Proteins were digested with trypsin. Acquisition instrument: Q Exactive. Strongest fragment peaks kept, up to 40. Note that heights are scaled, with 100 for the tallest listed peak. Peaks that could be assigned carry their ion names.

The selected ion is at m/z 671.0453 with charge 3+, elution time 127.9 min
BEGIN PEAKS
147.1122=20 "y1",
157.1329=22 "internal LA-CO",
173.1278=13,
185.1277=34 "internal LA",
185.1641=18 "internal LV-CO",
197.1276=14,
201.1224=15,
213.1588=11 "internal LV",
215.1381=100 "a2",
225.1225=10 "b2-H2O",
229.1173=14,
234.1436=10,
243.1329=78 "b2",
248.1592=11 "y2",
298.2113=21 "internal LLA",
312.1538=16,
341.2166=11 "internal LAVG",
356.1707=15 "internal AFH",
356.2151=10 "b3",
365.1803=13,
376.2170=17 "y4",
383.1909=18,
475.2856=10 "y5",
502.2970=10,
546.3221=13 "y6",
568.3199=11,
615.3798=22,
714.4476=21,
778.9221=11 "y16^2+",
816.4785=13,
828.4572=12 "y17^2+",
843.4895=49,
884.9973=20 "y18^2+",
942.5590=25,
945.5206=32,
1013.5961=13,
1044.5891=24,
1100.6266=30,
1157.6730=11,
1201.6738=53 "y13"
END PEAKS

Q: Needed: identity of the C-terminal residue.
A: It is lysine (K).

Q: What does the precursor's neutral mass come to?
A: Taking the proton mass 1.00728 off the m/z and then multiplying by 3 gives 2010.114 Da.

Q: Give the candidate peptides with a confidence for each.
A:
  LELVAFHPTSSGLLAVGATK: 0.99

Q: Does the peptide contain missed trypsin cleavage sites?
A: Zero.

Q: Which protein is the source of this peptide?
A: Coronin (CORO7, A0A671Y994), residues 131 to 150.